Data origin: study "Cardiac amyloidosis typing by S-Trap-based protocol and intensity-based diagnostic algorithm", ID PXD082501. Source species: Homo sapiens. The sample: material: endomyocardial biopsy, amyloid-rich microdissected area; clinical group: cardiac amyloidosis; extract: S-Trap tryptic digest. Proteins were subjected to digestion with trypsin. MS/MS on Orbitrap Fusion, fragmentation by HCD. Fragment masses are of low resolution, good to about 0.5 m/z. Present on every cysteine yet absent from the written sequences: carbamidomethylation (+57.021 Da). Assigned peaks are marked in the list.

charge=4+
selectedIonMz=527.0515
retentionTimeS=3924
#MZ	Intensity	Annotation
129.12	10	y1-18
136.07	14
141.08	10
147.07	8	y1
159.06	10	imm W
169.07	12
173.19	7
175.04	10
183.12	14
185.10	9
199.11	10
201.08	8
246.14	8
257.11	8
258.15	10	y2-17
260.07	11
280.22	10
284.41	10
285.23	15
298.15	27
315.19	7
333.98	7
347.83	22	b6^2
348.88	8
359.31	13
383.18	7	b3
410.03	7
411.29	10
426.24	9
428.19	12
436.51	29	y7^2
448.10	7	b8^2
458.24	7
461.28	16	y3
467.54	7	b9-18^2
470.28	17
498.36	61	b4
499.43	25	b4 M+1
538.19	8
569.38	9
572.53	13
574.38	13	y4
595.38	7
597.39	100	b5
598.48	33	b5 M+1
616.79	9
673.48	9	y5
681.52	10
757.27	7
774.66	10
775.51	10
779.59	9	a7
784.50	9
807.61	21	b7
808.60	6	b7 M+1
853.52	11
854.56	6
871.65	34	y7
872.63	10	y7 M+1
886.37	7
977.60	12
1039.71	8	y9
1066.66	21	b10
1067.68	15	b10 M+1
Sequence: LRLDVPISGDPAPTVIWQK
Match probability: 99%
Alternative assignments: none close
Mods: none
Molecular formula: C97H157N25O27
Cleavages seen: 12 of 18
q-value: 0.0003
From protein: Myosin-binding protein C, cardiac-type (MYBPC3, Q14896)
Protein's organism: Homo sapiens
Observed mass: 2104.177 Da
Residues whose order the peaks leave open: L1-L3, G9-D10, P11-A12, P13-T14, W17-Q18